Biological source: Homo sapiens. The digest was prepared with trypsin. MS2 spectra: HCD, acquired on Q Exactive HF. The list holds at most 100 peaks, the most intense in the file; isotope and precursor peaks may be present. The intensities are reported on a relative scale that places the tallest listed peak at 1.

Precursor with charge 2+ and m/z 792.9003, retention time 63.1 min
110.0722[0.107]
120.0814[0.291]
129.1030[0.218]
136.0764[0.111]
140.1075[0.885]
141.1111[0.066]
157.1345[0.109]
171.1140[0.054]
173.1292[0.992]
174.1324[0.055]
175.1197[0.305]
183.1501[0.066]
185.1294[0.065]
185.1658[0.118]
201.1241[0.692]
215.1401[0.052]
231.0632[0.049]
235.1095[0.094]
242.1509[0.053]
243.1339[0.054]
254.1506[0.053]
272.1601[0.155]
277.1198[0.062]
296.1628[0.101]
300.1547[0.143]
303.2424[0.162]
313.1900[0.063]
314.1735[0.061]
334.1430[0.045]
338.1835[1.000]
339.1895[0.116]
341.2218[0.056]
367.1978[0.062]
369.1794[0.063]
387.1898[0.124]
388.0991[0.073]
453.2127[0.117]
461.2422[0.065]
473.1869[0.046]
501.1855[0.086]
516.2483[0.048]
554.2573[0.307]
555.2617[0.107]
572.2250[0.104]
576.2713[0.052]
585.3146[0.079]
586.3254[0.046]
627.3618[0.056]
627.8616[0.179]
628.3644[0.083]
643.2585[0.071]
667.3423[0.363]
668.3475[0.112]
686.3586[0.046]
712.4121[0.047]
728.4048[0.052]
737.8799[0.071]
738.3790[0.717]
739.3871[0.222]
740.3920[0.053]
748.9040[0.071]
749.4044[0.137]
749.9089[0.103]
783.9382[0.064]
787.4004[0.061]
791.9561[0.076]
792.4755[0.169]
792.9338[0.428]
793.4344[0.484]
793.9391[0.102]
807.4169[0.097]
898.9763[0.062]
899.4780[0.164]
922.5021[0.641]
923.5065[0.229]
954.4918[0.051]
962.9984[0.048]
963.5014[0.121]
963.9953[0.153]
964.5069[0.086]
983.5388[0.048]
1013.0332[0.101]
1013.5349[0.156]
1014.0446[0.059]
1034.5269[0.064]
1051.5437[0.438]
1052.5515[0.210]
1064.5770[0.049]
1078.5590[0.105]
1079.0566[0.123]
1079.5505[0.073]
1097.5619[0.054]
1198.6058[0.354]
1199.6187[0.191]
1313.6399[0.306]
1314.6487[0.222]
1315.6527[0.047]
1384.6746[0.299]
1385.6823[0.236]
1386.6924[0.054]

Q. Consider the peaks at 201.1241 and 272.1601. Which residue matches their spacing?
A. Observed difference: 71.0360. Matching residue: alanine (A). Residue mass: 71.0371.

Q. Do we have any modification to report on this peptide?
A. Yes - propionylation on K7.

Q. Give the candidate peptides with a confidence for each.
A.
#1 SLADFEK(prop)ALTDYR (good)

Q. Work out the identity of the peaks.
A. 120.0814 (F immonium), 136.0764 (Y immonium), 157.1345 (LA-CO internal), 173.1292 (a(2)), 174.1324 (a(2) 13C), 175.1197 (y(1)), 185.1294 (LA internal), 201.1241 (b(2)), 215.1401 (LT internal), 254.1506 (b(3)-H2O), 272.1601 (b(3)), 277.1198 (FE internal), 296.1628 (EK(prop)-H2O internal), 300.1547 (LAD internal), 314.1735 (EK(prop) internal), 334.1430 (ADF internal), 338.1835 (y(2)), 339.1895 (y(2) 13C), 369.1794 (b(4)-H2O), 387.1898 (b(4)), 453.2127 (y(3)), 461.2422 (FEK(prop) internal), 516.2483 (b(5)-H2O), 554.2573 (y(4)), 555.2617 (y(4) 13C), 576.2713 (DFEK(prop) internal), 667.3423 (y(5)), 668.3475 (y(5) 13C), 738.3790 (y(6)), 739.3871 (y(6) 13C), 740.3920 (y(6) 13C2), 922.5021 (y(7)), 923.5065 (y(7) 13C), 1013.5349 (b(9)-H2O), 1034.5269 (y(8)-NH3), 1051.5437 (y(8)), 1052.5515 (y(8) 13C), 1198.6058 (y(9)), 1199.6187 (y(9) 13C), 1313.6399 (y(10)), 1314.6487 (y(10) 13C), 1315.6527 (y(10) 13C2), 1384.6746 (y(11)), 1385.6823 (y(11) 13C), 1386.6924 (y(11) 13C2)